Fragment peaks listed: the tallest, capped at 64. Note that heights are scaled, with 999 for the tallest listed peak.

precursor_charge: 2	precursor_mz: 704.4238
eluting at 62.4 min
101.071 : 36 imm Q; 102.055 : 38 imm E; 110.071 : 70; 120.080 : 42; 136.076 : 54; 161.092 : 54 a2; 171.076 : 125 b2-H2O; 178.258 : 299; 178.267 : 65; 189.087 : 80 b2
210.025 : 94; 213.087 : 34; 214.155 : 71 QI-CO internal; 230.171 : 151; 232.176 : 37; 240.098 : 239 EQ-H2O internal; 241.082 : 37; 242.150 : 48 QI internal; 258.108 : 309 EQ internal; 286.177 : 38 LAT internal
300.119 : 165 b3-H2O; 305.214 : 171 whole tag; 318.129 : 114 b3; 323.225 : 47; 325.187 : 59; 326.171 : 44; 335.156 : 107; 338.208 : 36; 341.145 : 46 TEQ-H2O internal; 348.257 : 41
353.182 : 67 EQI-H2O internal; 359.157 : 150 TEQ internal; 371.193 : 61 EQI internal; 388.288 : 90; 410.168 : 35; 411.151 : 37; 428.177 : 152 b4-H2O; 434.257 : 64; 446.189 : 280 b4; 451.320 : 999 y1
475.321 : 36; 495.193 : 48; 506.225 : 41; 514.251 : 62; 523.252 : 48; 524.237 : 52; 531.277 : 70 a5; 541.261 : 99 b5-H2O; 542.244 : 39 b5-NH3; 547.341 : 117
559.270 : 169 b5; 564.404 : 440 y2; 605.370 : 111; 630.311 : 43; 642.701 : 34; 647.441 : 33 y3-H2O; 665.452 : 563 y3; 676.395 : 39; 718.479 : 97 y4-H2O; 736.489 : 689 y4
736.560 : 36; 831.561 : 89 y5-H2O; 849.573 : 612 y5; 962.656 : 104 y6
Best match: STEQILATLK[TMTpro]
Reliability: 99%
Runners-up: none in contention
Chemical formula: C56[13C]7H111N13[15N]2O20 | Matched intensity: 75% | Observed mass: 1406.833 Da | Stretches of unproven order: S1-T2

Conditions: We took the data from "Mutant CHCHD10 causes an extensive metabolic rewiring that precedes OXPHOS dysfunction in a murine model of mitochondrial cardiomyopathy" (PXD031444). Sample source (organism): Mus musculus. Sample conditions: material: heart. The proteins were cleaved with trypsin. MS2 spectra: HCD, acquired on Orbitrap Fusion Lumos.